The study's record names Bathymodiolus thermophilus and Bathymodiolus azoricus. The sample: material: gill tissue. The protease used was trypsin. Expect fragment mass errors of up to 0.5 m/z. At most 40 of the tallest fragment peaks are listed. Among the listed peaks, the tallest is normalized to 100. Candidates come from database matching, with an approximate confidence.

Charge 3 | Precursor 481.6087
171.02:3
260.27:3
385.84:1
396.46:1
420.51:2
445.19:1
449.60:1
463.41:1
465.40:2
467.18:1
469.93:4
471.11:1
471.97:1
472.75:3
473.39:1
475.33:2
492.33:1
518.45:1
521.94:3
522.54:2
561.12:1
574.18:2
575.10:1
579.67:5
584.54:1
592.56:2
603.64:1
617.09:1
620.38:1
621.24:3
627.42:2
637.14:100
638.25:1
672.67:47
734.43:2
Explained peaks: y11^2+ 637.14, y12^2+ 672.67, y10^2+ 579.67, y9^2+ 521.94, y2 260.27, b2 171.02, b11^2+ 592.56
Ranked matches:
  VADDILAKVEELK (prob. 99%)
Modified residues: none; Calculated monoisotopic mass: 1441.8028 Da; Explained intensity: 79%; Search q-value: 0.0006; Observed mass: 1441.804 Da; Stretches of unproven order: I5-E11, L12-K13